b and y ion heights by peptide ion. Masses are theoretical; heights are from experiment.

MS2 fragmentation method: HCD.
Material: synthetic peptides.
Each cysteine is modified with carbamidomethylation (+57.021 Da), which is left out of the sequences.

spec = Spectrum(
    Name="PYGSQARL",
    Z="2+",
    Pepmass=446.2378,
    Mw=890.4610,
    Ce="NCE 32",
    data={
    261.1234: (80, "b2"),
    288.2030: (10, "y2"),
    318.1448: (30, "b3"),
    359.2401: (30, "y3"),
    487.2987: (30, "y4"),
    574.3307: (70, "y5"),
    631.3522: (999, "y6"),
    794.4155: (949, "y7")
}
)

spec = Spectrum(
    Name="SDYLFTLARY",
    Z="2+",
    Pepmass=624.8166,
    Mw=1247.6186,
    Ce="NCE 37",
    data={
    182.0812: (380, "y1"),
    203.0663: (160, "b2"),
    338.1823: (70, "y2"),
    366.1296: (360, "b3"),
    409.2194: (110, "y3"),
    479.2137: (20, "b4"),
    522.3035: (130, "y4"),
    623.3511: (480, "y5"),
    770.4196: (999, "y6"),
    883.5036: (380, "y7"),
    1046.5669: (110, "y8")
}
)

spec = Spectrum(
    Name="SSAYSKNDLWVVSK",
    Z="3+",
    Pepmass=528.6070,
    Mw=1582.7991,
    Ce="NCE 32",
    data={
    147.1128: (280, "y1"),
    175.0713: (470, "b2"),
    234.1448: (999, "y2"),
    246.1084: (80, "b3"),
    309.6841: (30, "y5^2"),
    333.2133: (689, "y3"),
    427.1880: (30, "b8^2"),
    432.2816: (549, "y4"),
    544.8086: (210, "y9^2"),
    588.3246: (450, "y10^2"),
    618.3610: (709, "y5"),
    669.8563: (470, "y11^2"),
    705.3748: (539, "y12^2"),
    731.4450: (190, "y6"),
    748.8908: (150, "y13^2"),
    846.4720: (130, "y7"),
    853.3687: (370, "b8"),
    960.5149: (430, "y8"),
    966.4527: (130, "b9"),
    1088.6099: (70, "y9"),
    1175.6418: (150, "y10")
}
)

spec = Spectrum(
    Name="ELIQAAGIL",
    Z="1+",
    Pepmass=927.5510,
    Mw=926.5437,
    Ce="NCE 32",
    data={
    243.1339: (999, "b2"),
    356.2180: (350, "b3"),
    373.2445: (170, "y4"),
    484.2766: (539, "b4"),
    555.3137: (859, "b5"),
    572.3402: (130, "y6"),
    626.3508: (280, "b6"),
    683.3723: (679, "b7"),
    796.4564: (140, "b8")
}
)

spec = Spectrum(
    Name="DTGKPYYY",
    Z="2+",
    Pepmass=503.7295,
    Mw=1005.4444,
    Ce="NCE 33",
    data={
    182.0812: (999, "y1"),
    217.0819: (210, "b2"),
    345.1445: (310, "y2"),
    367.1814: (30, "y5^2"),
    402.1983: (60, "b4"),
    499.2511: (40, "b5"),
    508.2078: (20, "y3"),
    605.2606: (370, "y4"),
    662.3144: (360, "b6"),
    733.3555: (40, "y5"),
    790.3770: (260, "y6"),
    825.3777: (120, "b7")
}
)

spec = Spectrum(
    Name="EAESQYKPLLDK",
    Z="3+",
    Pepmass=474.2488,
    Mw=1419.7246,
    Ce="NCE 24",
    data={
    147.1128: (50, "y1"),
    201.0870: (30, "b2"),
    262.1397: (60, "y2"),
    293.1840: (130, "y5^2"),
    357.2314: (120, "y6^2"),
    375.2238: (70, "y3"),
    438.7631: (210, "y7^2"),
    488.3079: (40, "y4"),
    502.7924: (100, "y8^2"),
    546.3084: (999, "y9^2"),
    585.3607: (430, "y5"),
    610.8297: (509, "y10^2"),
    646.3483: (100, "y11^2"),
    713.4556: (30, "y6"),
    876.5189: (50, "y7")
}
)

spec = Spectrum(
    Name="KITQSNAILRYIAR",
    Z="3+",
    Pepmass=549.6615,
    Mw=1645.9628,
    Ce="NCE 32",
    data={
    175.1190: (80, "y1"),
    242.1863: (40, "b2"),
    522.3035: (20, "y4"),
    545.3300: (20, "y9^2"),
    588.8460: (110, "y10^2"),
    644.8723: (20, "b11^2"),
    652.8753: (130, "y11^2"),
    703.3992: (999, "y12^2"),
    759.9412: (370, "y13^2")
}
)

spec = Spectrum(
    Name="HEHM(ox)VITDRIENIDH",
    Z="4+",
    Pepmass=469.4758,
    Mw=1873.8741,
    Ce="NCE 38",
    data={
    156.0768: (999, "y1"),
    202.5875: (220, "b3^2"),
    267.1088: (250, "b2"),
    271.1037: (310, "y2"),
    276.1052: (410, "b4^2"),
    325.6394: (60, "b5^2"),
    384.1878: (30, "y3"),
    404.1677: (330, "b3"),
    448.7329: (40, "y7^2"),
    498.2307: (30, "y4"),
    506.2463: (30, "y8^2"),
    551.2031: (100, "b4"),
    556.7702: (150, "y9^2"),
    613.3122: (90, "y10^2"),
    627.2733: (10, "y5"),
    650.2715: (40, "b5"),
    662.8464: (20, "y11^2"),
    746.3541: (10, "b12^2"),
    1112.5331: (20, "y9")
}
)

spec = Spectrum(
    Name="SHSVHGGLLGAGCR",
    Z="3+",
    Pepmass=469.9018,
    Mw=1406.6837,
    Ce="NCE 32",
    data={
    175.1190: (90, "y1"),
    225.0982: (200, "b2"),
    274.6324: (100, "b5^2"),
    303.1432: (130, "b6^2"),
    312.1302: (40, "b3"),
    317.1605: (20, "y6^2"),
    331.6539: (549, "b7^2"),
    335.1496: (20, "y2"),
    388.1959: (210, "b8^2"),
    392.1711: (130, "y3"),
    411.1987: (40, "b4"),
    444.7379: (30, "b9^2"),
    463.2082: (140, "y4"),
    473.2487: (20, "b10^2"),
    499.2534: (120, "y10^2"),
    520.2296: (999, "y5"),
    548.2576: (40, "b5"),
    592.3036: (50, "y12^2"),
    605.2791: (20, "b6"),
    633.3137: (340, "y6"),
    662.3005: (160, "b7"),
    746.3978: (50, "y7"),
    775.3846: (130, "b8"),
    803.4193: (60, "y8"),
    860.4407: (130, "y9"),
    997.4996: (10, "y10")
}
)

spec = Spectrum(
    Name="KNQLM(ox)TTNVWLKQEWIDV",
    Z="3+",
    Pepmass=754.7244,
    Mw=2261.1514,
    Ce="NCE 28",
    data={
    118.0863: (257, "y1"),
    233.1132: (999, "y2"),
    346.1973: (86, "y3"),
    474.2344: (29, "b8^2"),
    484.2878: (29, "b4"),
    523.7686: (143, "b9^2"),
    616.8082: (86, "b10^2"),
    631.3232: (86, "b5"),
    673.3503: (86, "b11^2"),
    715.3774: (57, "y11^2"),
    732.3709: (57, "b6"),
    737.3978: (86, "b12^2"),
    801.4271: (114, "b13^2"),
    833.4186: (86, "b7"),
    865.9484: (485, "b14^2"),
    917.4727: (86, "y7"),
    947.4615: (143, "b8"),
    958.9880: (342, "b15^2"),
    1015.5300: (314, "b16^2"),
    1030.5568: (86, "y8"),
    1046.5299: (314, "b9"),
    1073.0435: (257, "b17^2"),
    1216.6361: (86, "y9"),
    1232.6093: (86, "b10"),
    1345.6932: (57, "b11")
}
)

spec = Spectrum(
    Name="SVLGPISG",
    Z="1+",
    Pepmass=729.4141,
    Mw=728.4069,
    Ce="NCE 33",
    data={
    163.0713: (60, "y2"),
    187.1077: (320, "b2"),
    276.1554: (100, "y3"),
    300.1918: (90, "b3"),
    357.2133: (120, "b4"),
    373.2082: (999, "y4"),
    430.2296: (500, "y5"),
    454.2660: (90, "b5"),
    543.3137: (240, "y6"),
    567.3501: (50, "b6"),
    654.3821: (50, "b7")
}
)